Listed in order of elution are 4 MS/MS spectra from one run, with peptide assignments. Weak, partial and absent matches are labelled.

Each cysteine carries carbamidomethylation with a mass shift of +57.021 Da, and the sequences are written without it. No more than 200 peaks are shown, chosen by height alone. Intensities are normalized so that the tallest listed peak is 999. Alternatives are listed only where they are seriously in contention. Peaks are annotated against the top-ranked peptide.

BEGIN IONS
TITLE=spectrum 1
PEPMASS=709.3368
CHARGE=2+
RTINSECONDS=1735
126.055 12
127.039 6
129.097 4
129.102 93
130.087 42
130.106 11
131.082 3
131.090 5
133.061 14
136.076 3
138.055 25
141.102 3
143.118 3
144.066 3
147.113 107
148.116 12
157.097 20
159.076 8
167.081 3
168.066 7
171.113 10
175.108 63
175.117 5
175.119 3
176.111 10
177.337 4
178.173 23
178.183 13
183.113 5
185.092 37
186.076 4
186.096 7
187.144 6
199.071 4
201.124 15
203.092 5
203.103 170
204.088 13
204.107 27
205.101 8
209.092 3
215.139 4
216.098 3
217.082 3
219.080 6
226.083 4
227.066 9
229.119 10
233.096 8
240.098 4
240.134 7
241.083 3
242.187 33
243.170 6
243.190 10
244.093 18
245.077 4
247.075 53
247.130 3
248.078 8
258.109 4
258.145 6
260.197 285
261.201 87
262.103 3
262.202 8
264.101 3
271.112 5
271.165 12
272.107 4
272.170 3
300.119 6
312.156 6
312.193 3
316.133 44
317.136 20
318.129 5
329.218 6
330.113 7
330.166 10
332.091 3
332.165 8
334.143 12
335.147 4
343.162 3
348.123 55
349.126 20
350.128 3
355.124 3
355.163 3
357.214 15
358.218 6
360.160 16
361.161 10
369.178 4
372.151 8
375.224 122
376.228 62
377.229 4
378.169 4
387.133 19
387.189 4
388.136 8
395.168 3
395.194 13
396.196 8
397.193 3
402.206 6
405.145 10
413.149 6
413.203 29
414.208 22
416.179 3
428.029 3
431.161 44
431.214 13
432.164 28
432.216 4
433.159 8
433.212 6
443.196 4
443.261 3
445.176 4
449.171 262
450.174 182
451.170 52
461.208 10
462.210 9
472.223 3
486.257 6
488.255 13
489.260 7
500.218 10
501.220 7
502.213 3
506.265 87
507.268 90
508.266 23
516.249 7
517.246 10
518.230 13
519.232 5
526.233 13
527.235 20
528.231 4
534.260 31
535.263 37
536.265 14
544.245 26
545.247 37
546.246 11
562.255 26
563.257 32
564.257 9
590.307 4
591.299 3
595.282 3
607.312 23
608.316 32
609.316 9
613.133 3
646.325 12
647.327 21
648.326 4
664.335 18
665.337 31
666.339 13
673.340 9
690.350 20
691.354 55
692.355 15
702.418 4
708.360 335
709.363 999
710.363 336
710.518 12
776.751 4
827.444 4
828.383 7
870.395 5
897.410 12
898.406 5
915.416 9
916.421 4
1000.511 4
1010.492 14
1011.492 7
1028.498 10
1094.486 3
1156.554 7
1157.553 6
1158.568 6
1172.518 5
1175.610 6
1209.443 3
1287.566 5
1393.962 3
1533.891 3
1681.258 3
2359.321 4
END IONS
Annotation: 133.061 -> y1 +N, 262.103 -> y2 +E, 545.247 -> y10^2, 171.113 -> b2 +LG, 258.145 -> b3 +S, 828.383 -> b9, 915.416 -> b10 +S, 1028.498 -> b11 +I, 1156.554 -> b12 +Q, 244.093 -> y2-H2O, 245.077 -> y2-NH3, 372.151 -> y3-H2O, 240.134 -> b3-H2O, 355.163 -> b8-H2O^2, 897.410 -> b10-H2O, 1010.492 -> b11-H2O, 143.118 -> a2, 1000.511 -> a11, 898.406 -> b10-H2O+i, 916.421 -> b10+i, 1011.492 -> b11-H2O+i, 1157.553 -> b12+i
Matches:
#1 LGSASSSHTSIQEN 0.75
#2 other 0.25
Measured neutral mass: 1416.659 Da

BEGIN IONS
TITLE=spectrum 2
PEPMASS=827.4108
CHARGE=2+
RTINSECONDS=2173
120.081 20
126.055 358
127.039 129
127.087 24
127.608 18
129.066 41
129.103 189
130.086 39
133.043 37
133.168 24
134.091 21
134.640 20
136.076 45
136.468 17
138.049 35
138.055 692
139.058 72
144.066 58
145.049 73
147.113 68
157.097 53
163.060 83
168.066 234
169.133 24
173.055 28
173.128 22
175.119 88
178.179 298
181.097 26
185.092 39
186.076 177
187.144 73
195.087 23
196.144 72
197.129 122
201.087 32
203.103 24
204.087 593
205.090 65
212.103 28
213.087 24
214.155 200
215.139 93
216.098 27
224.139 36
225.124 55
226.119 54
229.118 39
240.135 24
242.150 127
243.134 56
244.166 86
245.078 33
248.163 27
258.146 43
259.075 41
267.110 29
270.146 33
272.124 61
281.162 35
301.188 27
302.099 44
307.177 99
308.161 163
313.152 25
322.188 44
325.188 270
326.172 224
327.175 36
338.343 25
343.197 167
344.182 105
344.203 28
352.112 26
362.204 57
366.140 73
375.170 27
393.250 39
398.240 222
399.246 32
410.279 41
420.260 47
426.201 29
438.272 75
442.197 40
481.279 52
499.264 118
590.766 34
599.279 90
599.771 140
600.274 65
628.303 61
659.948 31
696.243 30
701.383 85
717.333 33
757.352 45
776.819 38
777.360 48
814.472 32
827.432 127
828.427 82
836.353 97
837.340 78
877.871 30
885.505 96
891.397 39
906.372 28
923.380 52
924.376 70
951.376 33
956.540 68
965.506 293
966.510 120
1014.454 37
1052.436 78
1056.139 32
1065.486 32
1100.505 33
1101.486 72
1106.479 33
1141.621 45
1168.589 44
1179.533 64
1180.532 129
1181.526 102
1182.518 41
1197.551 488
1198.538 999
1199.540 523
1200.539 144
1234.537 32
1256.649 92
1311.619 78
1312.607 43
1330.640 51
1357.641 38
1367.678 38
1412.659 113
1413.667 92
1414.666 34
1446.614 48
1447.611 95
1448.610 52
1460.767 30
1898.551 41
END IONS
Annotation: 147.113 -> y1 +K, 362.204 -> y3 +SQ, 499.264 -> y4 +H, 628.303 -> y5 +E, 757.352 -> y6 +Q(+0.98), 1014.454 -> y8 +QE, 1101.486 -> y9 +S, 1198.538 -> y10 +P, 599.771 -> y10^2, 1311.619 -> y11 +I, 1412.659 -> y12 +T, 242.150 -> b2 +QI, 343.197 -> b3 +T, 129.103 -> y1-H2O, 130.086 -> y1-NH3, 258.146 -> y2-NH3, 1180.532 -> y10-H2O, 590.766 -> y10-H2O^2, 224.139 -> b2-H2O, 225.124 -> b2-NH3, 325.188 -> b3-H2O, 326.172 -> b3-NH3, 438.272 -> b4-H2O, 214.155 -> a2, 313.152 -> PSQ internal, 442.197 -> PSQE internal, 327.175 -> b3-NH3+i, 344.203 -> b3+i, 600.274 -> y10^2+i, 1181.526 -> y10-H2O+i, 1199.540 -> y10+i, 1200.539 -> y10+2i, 1413.667 -> y12+i, 1414.666 -> y12+2i
Matches:
#1 QITIPSQEQ(+0.98)EHSQK 0.95
Measured neutral mass: 1652.807 Da | Residues whose order the peaks leave open: Q1-I2, Q7-E8, S12-Q13

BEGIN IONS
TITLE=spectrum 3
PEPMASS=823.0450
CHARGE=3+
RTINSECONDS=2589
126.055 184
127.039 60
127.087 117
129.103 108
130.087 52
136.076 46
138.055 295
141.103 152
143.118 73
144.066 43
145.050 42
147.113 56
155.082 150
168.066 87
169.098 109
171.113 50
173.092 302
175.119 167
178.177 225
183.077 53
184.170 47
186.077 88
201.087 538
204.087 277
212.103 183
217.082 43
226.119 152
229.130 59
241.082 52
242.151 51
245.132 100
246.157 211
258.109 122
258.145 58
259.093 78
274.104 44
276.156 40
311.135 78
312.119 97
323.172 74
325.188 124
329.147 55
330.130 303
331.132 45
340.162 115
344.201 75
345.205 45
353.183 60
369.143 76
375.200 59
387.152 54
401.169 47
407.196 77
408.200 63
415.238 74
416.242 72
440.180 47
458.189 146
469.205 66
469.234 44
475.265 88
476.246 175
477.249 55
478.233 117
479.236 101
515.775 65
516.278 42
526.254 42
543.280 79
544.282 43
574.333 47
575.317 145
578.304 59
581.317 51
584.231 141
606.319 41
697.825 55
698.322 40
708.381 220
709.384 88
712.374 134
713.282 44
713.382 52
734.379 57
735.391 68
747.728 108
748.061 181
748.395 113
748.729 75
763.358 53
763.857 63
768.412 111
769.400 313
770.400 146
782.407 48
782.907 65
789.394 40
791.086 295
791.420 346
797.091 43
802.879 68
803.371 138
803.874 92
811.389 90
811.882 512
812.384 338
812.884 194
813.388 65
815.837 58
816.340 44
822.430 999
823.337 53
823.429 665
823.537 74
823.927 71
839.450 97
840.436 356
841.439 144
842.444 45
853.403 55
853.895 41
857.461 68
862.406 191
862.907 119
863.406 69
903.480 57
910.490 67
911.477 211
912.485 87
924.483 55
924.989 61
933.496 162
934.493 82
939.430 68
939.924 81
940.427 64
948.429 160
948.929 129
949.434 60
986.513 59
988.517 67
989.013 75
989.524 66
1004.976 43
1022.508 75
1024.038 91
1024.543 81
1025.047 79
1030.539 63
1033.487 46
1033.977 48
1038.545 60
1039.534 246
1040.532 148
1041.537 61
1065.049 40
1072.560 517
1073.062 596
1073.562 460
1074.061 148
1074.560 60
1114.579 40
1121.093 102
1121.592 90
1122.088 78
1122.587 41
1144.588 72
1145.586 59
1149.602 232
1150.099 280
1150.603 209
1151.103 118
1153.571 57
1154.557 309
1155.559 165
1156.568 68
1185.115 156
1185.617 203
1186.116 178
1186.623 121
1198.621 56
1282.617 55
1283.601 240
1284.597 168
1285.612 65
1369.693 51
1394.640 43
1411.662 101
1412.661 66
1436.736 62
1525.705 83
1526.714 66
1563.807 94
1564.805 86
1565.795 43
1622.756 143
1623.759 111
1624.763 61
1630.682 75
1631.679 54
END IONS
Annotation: 175.119 -> y1 +R, 246.157 -> y2 +A, 375.200 -> y3 +Q(+0.98), 476.246 -> y4 +T, 575.317 -> y5 +V, 712.374 -> y6 +H, 769.400 -> y7 +G, 840.436 -> y8 +A, 911.477 -> y9 +A, 1039.534 -> y10 +Q, 1154.557 -> y11 +D, 1283.601 -> y12 +E, 1411.662 -> y13 +Q, 1525.705 -> y14 +N, 763.358 -> y14^2, 1622.756 -> y15 +P, 811.882 -> y15^2, 862.406 -> y16^2 +T, 948.429 -> y18^2 +GD, 1004.976 -> y19^2 +I, 1033.487 -> y20^2 +G, 201.087 -> b2 +AE, 330.130 -> b3 +E, 401.169 -> b4 +A, 458.189 -> b5 +G, 229.130 -> y2-NH3, 1022.508 -> y10-NH3, 1394.640 -> y13-NH3, 697.825 -> y13-NH3^2, 802.879 -> y15-H2O^2, 803.371 -> y15-NH3^2, 853.403 -> y16-H2O^2, 939.430 -> y18-H2O^2, 183.077 -> b2-H2O, 312.119 -> b3-H2O, 440.180 -> b5-H2O, 173.092 -> a2, 143.118 -> GI-CO internal, 171.113 -> GI internal, 212.103 -> PN internal, 217.082 -> DT internal, 241.082 -> EE-H2O internal, 242.151 -> AGI internal, 258.109 -> QE internal, 259.093 -> EE internal, 274.104 -> GDT internal, 340.162 -> PNQ internal, 387.152 -> EEAG internal, 469.205 -> PNQE internal, 584.231 -> PNQED internal, 331.132 -> b3+i, 477.249 -> y4+i, 698.322 -> y13-NH3^2+i, 713.382 -> y6+i, 763.857 -> y14^2+i, 770.400 -> y7+i, 803.874 -> y15-NH3^2+i, 812.384 -> y15^2+i, 812.884 -> y15^2+2i, 813.388 -> y15^2+3i, 841.439 -> y8+i, 842.444 -> y8+2i, 862.907 -> y16^2+i, 863.406 -> y16^2+2i, 912.485 -> y9+i, 939.924 -> y18-H2O^2+i, 940.427 -> y18-H2O^2+2i, 948.929 -> y18^2+i, 949.434 -> y18^2+2i, 1040.532 -> y10+i, 1041.537 -> y10+2i, 1155.559 -> y11+i, 1156.568 -> y11+2i, 1284.597 -> y12+i, 1285.612 -> y12+2i, 1412.661 -> y13+i, 1526.714 -> y14+i, 1623.759 -> y15+i, 1624.763 -> y15+2i
Matches:
#1 AEEAGIGDTPNQEDQAAGHVTQ(+0.98)AR isolated at M+1 0.90
Measured neutral mass: 2466.113 Da (M+1 peak) | Residues whose order the peaks leave open: A1-E2, G7-D8

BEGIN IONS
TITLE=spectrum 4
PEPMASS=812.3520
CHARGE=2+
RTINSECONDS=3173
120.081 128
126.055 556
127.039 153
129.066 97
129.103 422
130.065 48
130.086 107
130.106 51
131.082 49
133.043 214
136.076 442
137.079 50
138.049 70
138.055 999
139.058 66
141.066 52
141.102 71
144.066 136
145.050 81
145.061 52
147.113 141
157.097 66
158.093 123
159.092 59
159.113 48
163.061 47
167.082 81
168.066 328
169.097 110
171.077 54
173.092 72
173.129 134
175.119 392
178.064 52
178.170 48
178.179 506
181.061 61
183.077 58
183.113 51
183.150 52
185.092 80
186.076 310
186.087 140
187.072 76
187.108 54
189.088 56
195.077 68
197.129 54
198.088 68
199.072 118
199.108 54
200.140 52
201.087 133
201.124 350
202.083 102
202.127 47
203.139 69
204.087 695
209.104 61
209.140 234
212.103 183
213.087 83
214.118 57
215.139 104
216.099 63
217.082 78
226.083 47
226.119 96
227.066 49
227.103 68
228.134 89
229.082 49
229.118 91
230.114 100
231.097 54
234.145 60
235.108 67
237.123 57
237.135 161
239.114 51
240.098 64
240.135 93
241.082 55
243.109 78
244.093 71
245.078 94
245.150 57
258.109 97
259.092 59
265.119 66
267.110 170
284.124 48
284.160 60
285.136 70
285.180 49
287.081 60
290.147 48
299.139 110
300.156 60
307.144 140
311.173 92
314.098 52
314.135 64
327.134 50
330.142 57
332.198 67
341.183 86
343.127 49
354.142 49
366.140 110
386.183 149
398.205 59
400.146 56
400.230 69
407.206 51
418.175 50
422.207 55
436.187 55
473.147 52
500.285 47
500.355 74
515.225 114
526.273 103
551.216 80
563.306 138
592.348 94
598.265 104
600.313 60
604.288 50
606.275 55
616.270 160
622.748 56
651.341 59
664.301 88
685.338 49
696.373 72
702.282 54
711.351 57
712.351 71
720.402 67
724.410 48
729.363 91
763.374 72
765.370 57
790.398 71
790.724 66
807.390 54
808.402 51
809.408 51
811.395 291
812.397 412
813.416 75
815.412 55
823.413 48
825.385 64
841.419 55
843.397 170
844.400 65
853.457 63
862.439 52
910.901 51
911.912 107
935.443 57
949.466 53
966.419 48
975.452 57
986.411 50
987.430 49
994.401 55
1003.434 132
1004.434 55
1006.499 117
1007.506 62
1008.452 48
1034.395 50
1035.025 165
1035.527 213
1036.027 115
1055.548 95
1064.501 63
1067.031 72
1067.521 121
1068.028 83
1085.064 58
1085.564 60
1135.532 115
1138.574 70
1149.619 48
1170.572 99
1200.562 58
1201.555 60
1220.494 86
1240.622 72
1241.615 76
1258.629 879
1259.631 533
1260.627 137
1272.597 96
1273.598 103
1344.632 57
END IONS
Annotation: 203.139 -> y2 +AL, 386.183 -> b3 +TFH, 515.225 -> b4 +E, 616.270 -> b5 +T, 729.363 -> b6 +L, 843.397 -> b7 +N, 422.207 -> b7^2, 1003.434 -> b8 +C, 1220.494 -> b10 +CG, 300.156 -> y3-NH3, 598.265 -> b5-H2O, 711.351 -> b6-H2O, 825.385 -> b7-H2O, 986.411 -> b8-NH3, 702.282 -> b12-H2O^2, 120.081 -> imm(F), 133.043 -> imm(C(cam)), 844.400 -> b7+i, 1004.434 -> b8+i
Matches:
#1 TFHETLNCCGSNAL 0.90
Measured neutral mass: 1622.689 Da | Peptide ends: one end was not made by the enzyme | Residues whose order the peaks leave open: T1-H3, C9-G10, S11-N12, A13-L14

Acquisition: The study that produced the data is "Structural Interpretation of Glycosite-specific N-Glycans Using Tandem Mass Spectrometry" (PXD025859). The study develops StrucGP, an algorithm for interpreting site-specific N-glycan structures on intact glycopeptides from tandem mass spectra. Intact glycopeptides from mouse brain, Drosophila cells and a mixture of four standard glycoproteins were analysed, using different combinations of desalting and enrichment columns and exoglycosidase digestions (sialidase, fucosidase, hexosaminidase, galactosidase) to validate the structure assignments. Experimental condition: organism: Mus musculus; material: brain; treatment: hexosaminidase. Protease for the digest: trypsin. Fragmentation: HCD; instrument: Orbitrap Fusion Lumos.